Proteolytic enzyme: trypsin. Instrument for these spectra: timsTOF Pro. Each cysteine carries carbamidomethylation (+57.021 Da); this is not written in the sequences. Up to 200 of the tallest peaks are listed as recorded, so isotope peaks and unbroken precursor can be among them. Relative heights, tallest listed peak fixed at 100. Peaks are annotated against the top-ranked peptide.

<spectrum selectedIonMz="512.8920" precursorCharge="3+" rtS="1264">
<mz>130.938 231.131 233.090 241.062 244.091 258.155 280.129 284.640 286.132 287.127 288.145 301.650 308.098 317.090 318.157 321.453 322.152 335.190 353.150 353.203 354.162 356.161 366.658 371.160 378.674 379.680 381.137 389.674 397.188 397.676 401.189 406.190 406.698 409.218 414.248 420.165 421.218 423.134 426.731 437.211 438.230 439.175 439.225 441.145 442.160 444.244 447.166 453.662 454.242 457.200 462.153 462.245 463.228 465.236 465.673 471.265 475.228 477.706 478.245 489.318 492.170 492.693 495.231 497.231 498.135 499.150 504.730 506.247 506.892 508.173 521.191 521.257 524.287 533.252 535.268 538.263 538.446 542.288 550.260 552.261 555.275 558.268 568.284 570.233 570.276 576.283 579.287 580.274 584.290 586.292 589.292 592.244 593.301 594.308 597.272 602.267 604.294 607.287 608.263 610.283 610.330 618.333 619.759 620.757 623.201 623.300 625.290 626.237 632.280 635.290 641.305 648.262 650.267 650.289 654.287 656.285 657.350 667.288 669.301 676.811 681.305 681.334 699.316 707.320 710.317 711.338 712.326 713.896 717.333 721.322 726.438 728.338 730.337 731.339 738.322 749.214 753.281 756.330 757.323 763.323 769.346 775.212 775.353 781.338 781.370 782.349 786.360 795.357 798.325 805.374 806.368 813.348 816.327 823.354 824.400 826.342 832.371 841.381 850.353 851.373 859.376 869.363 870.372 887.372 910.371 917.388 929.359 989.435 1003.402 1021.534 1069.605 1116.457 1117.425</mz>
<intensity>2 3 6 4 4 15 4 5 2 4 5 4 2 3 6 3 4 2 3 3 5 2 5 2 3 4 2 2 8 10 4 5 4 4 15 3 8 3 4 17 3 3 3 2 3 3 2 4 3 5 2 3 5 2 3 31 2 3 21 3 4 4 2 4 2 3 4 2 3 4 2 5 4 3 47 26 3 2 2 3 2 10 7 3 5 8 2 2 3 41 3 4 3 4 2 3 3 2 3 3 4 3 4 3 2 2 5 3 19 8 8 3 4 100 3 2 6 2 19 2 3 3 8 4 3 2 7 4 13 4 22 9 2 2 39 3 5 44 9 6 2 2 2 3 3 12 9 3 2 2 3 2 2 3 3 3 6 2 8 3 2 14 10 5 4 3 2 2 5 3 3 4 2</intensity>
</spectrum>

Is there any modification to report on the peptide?
Reportable modification: yes; oxidation on M13.

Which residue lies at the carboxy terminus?
Arginine (R).

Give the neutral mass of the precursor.
1535.654 Da = 3 × (m/z − 1.00728).

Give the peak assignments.
y_2-CH4SO 258.155, y_2 322.152, b_7++ 378.674, a_4 409.218, y_4-CH4SO 414.248, y_3 421.218, b_4 437.211, y_5-CH4SO 471.265, y_4 478.245, b_9-H2O++ 492.693, parent-H2O+++ 506.892, y_5 535.268, b_5 538.263, y_6-CH4SO 586.292, b_12++ 608.263, y_6-H2O 632.280, a_6 641.305, y_6 650.289, y_12-NH3++ 667.288, b_6 669.301, y_7-CH4SO 717.333, a_7 728.338, b_7-H2O 738.322, b_7 756.330, y_7-H2O 763.323, y_7 781.338, y_8-H2O 850.353, a_8 859.376, b_8-H2O 869.363, b_8-H2O M+1 870.372, b_8 887.372, b_11 1116.457

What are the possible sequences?
GEIHTMSMDGGVM[Oxidation]R [0.99]

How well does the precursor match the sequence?
theoretical_mz=512.8916; error=+0.7 ppm.

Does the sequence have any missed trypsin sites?
No, none.

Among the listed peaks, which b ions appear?
b4, b5, b6, b7, b8, b11 and b12.

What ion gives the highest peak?
m/z 650.289 represents y_6, namely the last 6 residues (DGGVMR), charge 1+.